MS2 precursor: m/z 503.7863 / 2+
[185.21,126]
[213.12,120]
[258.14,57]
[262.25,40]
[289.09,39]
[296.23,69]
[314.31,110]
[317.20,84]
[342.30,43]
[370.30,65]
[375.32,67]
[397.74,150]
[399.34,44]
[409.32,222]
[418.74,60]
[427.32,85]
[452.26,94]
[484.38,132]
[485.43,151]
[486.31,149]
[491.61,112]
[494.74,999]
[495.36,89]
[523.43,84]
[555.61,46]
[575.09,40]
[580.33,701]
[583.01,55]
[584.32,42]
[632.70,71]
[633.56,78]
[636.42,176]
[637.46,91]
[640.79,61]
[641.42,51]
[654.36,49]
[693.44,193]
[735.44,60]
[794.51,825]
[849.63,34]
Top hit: VITIGAYNR - 99%
Chemical formula: C45H75N13O13
Calculated mass: 1005.5607 Da
Mass error: -2.7 ppm
Protein match: succinate dehydrogenase (sdhA, A0A0H3K851)
Protein positions: 517-525
Organism: Staphylococcus aureus
Neutral mass: 1005.558 Da
Labelled peaks: prec-H2O++ = 494.74, y7 = 794.51, y5 = 580.33, b4-H2O = 409.32, y6 = 693.44, y7++ = 397.74, b5 = 484.38, a2 = 185.21, b2 = 213.12, b3 = 314.31, y3 = 452.26, b4 = 427.32, y4 = 523.43, b3-H2O = 296.23, a4 = 399.34, y4++ = 262.25, y2 = 289.09

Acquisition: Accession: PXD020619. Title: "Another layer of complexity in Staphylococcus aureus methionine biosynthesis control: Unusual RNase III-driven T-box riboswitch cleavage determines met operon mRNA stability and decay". Organism: Staphylococcus aureus subsp. aureus str. Newman. Sample details: strain: Newman; material: cells; medium: chemically defined medium without methionine; treatment: methionine addition after methionine deprivation; dose: 10 mM methionine. Proteolytic enzyme: trypsin. MS2 resolution: low (0.5 m/z tolerance).